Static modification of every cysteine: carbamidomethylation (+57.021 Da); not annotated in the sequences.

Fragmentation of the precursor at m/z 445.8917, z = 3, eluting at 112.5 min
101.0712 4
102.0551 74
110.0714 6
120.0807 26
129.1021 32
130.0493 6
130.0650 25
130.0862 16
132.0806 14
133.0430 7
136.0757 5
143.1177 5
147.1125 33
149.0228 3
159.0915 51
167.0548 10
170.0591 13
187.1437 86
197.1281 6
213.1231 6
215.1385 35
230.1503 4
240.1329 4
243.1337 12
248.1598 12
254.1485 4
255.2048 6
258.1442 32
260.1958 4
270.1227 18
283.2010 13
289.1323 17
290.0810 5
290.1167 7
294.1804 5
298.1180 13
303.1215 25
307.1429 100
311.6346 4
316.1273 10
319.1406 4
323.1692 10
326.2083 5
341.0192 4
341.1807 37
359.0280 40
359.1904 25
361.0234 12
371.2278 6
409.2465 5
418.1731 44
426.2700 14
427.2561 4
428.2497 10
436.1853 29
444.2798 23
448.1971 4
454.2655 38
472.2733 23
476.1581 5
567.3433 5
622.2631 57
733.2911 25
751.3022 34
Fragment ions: 147.11 (y1) | 307.14 (y2) | 436.19 (y3) | 622.26 (y4) | 311.63 (y4(2+)) | 751.30 (y5) | 215.14 (b2) | 359.19 (b4) | 472.27 (b5) | 129.10 (y1-H2O) | 130.09 (y1-NH3) | 289.13 (y2-H2O) | 290.12 (y2-NH3) | 418.17 (y3-H2O) | 303.12 (y4-NH3(2+)) | 733.29 (y5-H2O) | 197.13 (b2-H2O) | 341.18 (b4-H2O) | 454.27 (b5-H2O) | 567.34 (b6-H2O) | 187.14 (a2) | 444.28 (a5) | 240.13 (internal LSG-H2O) | 243.13 (internal LE) | 258.14 (internal LSG) | 290.08 (internal EC) | 298.12 (internal EW-H2O) | 316.13 (internal EW) | 371.23 (internal LSGL) | 476.16 (internal WEC) | 102.06 (Imm-E) | 133.04 (Imm-C(cam)) | 159.09 (Imm-W)
Best candidate: TLSGLLEWECK (confidence 99%)
Modified residues: only the fixed ones
Elemental formula: C59H94N14O19S
Calculated mass: 1334.6540 Da
Share of listed intensity explained: 75%
Backbone bonds with an ion: 8 of 10
Protein: Heterogeneous nuclear ribonucleoprotein L-like (HNRNPLL, Q8WVV9)
Protein positions: 496-506
Taxon: Homo sapiens
Observed mass: 1334.653 Da

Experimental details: The sample derives from Homo sapiens. Conditions of this sample: strain: K562; treatment: none (nuclear proteome); extract: nuclear extract, FASP digest; method: label-free, SAX fractionation; fraction: SAX pH 3. Peptides were generated by digestion with trypsin. Precursors were fragmented using HCD.